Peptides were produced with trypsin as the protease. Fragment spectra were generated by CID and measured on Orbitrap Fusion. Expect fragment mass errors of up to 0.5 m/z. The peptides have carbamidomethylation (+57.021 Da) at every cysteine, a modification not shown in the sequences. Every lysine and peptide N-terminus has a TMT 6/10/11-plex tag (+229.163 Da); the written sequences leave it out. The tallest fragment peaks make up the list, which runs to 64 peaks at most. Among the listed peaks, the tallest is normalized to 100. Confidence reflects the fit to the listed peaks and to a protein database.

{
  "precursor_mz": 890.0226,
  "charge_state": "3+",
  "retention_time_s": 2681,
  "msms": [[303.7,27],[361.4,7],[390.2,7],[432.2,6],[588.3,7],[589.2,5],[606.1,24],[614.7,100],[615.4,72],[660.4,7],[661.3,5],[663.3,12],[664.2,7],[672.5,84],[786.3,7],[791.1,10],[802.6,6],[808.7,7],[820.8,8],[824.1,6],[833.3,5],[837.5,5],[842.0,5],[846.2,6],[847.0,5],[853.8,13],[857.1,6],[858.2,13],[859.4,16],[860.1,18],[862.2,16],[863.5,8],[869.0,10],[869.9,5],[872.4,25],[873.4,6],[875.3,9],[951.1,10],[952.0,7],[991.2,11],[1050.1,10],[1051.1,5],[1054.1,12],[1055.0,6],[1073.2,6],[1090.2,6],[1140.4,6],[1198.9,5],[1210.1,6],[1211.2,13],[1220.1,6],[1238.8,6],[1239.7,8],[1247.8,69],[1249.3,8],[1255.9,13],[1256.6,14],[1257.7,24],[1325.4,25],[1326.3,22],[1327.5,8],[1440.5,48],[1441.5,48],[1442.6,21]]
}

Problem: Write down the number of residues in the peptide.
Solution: Peptide length = 20 residues.

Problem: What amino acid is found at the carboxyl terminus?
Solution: Arginine (R).

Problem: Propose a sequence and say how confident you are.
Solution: CVNGMCVCDDGYTGEDCRDR (confidence 0.99)

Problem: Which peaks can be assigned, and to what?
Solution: [(303.7, "y4^2"), (390.2, "b1"), (606.1, "y4"), (614.7, "y10^2"), (663.3, "y11-H2O^2 or b9^2"), (672.5, "y11^2"), (791.1, "b5"), (859.4, "y14^2"), (872.4, "b13-H2O^2"), (951.1, "b6"), (952.0, "b6 M+1"), (991.2, "y8-NH3"), (1050.1, "b7"), (1051.1, "b7 M+1"), (1090.2, "y18^2"), (1211.2, "y10-NH3"), (1247.8, "b19^2"), (1325.4, "b9"), (1326.3, "b9 M+1"), (1440.5, "b10"), (1441.5, "b10 M+1")]